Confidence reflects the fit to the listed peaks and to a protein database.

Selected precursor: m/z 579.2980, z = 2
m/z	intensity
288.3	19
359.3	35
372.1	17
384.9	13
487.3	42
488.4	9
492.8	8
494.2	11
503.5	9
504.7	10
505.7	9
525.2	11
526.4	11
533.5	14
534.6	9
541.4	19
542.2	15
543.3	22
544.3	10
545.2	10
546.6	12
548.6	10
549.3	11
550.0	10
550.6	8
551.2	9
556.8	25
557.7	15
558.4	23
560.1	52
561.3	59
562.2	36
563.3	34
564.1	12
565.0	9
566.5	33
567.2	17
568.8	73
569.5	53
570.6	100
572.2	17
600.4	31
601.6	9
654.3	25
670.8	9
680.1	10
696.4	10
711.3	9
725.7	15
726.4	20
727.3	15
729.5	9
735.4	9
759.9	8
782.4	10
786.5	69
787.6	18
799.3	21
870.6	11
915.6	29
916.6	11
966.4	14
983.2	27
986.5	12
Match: (+57.02)-GGAEGELQALR
Confidence: 65%
Runners-up: none
Neutral mass: 1156.581 Da
Annotated peaks: 288.3 [y2]; 359.3 [y3]; 487.3 [y4]; 600.4 [y5]; 729.5 [y6]; 786.5 [y7]; 915.6 [y8]; 986.5 [y9]; 372.1 [b4]; 558.4 [b6]; 799.3 [b8]; 870.6 [b9]; 782.4 [b8-NH3]; 570.6 [precursor-H2O++]; 488.4 [y4 isotope]; 601.6 [y5 isotope]; 787.6 [y7 isotope]; 916.6 [y8 isotope]

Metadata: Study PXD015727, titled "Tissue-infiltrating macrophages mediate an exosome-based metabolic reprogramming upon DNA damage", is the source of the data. Origin (species): Mus musculus. The sample: run type: fraction series; material: bone marrow-derived macrophage conditioned medium; medium: serum-free medium; time: 24 hours culture; extract: SDS-PAGE gel slices, in-gel trypsin digest. Protein digestion was performed with trypsin. Acquired on LTQ Orbitrap. The fragment scans are low resolution (about ±0.5 m/z).